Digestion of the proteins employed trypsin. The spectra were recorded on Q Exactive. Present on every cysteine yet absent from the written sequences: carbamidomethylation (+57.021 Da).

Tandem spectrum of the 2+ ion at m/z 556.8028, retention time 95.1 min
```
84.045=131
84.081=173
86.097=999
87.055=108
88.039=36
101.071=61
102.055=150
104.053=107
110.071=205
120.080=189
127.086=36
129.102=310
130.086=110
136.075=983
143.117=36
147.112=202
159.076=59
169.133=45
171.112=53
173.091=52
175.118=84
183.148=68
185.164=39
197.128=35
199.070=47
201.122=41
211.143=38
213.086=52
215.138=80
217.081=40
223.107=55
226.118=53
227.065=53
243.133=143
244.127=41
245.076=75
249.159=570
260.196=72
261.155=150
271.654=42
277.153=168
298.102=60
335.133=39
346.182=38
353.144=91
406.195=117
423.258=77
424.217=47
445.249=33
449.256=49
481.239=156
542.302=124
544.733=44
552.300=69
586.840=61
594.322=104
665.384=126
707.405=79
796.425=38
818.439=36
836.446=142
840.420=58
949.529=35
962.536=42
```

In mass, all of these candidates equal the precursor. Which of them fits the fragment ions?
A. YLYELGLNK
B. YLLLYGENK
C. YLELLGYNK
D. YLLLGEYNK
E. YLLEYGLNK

Answer: C (YLELLGYNK). b and y ions that find a matching peak: 5 for A, 5 for B, 10 for C, 6 for D and 6 for E.

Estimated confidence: 99%
Interpreted peaks: immonium E-H2O at 84.045; immonium K-NH3 at 84.081; immonium L/I at 86.097; immonium N at 87.055; immonium E at 102.055; y1-H2O+ at 129.102; y1-NH3+ at 130.086; immonium Y at 136.075; internal LG-CO at 143.117; y1+ at 147.112; internal LG at 171.112; internal LE-CO at 215.138; internal LE at 243.133; y2-NH3+ at 244.127; a2+ at 249.159; y2+ at 261.155; b2+ at 277.153; internal GYN at 335.133; b3+ at 406.195; y3+ at 424.217; y4+ at 481.239; y5+ at 594.322; y6+ at 707.405; y7-H2O+ at 818.439; y7+ at 836.446; y8+ at 949.529
Another precursor seems to contribute: EDAMLEYLK (2+), giving b2+ at 245.076; y2+ at 260.196; y3+ at 423.258; y4+ at 552.300; y5+ at 665.384; y6+ at 796.425